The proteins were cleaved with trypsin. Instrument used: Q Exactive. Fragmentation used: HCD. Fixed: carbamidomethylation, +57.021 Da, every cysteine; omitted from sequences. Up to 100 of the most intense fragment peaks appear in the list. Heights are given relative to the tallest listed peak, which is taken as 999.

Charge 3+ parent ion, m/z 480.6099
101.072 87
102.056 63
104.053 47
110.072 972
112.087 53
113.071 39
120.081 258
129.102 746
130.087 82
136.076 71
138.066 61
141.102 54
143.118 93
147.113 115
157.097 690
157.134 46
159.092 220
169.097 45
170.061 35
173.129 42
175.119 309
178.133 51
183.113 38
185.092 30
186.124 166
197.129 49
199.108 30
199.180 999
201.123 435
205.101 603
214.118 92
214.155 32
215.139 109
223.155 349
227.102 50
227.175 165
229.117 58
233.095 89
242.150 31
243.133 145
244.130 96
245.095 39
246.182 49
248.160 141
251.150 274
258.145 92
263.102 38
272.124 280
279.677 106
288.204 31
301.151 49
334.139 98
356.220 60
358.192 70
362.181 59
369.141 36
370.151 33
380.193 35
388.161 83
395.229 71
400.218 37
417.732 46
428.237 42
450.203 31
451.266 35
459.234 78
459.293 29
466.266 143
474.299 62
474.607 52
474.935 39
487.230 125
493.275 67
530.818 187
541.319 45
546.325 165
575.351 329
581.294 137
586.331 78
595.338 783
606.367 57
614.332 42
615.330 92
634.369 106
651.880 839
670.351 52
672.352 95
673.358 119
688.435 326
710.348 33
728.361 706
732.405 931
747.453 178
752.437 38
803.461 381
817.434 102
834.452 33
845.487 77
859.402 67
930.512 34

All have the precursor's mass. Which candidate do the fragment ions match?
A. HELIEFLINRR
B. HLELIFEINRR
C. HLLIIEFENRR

HLELIFEINRR, option B. Tally of matched b and y ions: 6 for A, 11 for B and 4 for C.

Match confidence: 99%
Fragment ions:
imm E	102.056
imm H	110.072
imm R-NH3	112.087
imm F	120.081
y1	175.119
a2	223.155
b2	251.150
y4²⁺	279.677
int. LEL	356.220
b3-H2O	362.181
b3	380.193
y6²⁺	417.732
y3-NH3	428.237
precursor-H2O³⁺	474.607
precursor-NH3³⁺	474.935
b4	493.275
y8²⁺	530.818
y4-NH3	541.319
y9-H2O²⁺	586.331
y9²⁺	595.338
b5	606.367
y10²⁺	651.880
y6-NH3	817.434
y6	834.452
y7-NH3	930.512